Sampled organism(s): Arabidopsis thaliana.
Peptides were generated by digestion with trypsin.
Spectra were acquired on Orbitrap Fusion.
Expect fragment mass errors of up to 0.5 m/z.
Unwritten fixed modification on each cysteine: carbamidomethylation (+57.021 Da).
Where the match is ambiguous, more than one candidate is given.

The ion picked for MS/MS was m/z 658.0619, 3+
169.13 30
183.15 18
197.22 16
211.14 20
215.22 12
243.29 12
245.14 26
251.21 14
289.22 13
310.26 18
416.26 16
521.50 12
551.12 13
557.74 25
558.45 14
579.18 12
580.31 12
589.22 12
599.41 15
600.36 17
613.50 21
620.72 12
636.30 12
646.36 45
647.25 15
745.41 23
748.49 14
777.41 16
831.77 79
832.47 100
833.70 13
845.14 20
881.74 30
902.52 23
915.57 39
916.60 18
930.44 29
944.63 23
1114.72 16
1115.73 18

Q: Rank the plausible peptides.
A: LPVPRPGQVLGLVGTNGIGK (near certain)

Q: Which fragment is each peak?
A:
183.15	a2
211.14	b2
310.26	b3
557.74	b11 2+
589.22	y6
620.72	y19 3+
646.36	y7
647.25	y7 M+1
745.41	y8
832.47	y17 2+
881.74	y18 2+
915.57	y10
916.60	y10 M+1
930.44	y19 2+
944.63	b9
1114.72	b11

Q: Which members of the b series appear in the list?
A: b2, b3, b9 and b11.

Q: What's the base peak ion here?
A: You are looking at y17 2+ at m/z 832.47, which corresponds to the last 17 residues (PRPGQVLGLVGTNGIGK), charge 2+.

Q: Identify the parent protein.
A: ABC transporter E family member 2 (ABCE2, Q8LPJ4), residues 97 to 116.

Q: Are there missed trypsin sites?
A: None.